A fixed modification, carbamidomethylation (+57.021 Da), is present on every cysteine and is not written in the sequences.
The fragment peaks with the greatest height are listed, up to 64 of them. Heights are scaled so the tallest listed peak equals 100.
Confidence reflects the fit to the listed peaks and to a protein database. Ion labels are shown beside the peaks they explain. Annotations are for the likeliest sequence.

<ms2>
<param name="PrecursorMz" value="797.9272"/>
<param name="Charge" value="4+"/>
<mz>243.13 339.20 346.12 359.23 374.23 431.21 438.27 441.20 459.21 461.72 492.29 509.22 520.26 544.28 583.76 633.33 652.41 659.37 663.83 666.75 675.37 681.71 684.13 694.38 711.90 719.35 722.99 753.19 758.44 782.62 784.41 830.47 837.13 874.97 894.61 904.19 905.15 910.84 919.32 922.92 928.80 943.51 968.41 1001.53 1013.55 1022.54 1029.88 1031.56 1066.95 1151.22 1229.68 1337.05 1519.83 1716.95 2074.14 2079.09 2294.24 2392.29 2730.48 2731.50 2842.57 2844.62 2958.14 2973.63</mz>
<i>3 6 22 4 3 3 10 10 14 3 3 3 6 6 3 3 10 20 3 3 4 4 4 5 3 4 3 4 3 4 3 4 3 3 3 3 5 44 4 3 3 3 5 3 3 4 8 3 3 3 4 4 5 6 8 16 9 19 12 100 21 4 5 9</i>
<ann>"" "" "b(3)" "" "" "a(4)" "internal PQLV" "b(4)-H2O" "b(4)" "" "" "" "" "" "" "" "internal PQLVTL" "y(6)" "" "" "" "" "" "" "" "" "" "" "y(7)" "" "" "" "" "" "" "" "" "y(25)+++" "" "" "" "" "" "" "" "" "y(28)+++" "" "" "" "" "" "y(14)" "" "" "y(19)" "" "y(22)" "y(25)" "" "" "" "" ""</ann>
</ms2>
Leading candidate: TDELPQLVTLPHPN[Deamidated]LHGPEILDVPSTVQK (70%)
Neutral mass: 3187.680 Da

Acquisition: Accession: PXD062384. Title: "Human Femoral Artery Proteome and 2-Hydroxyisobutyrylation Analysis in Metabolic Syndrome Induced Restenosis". Species of origin: Homo sapiens. Protein digestion was performed with trypsin. Instrument | timsTOF Pro. Charge deconvolution was applied to those fragments whose charge was readable.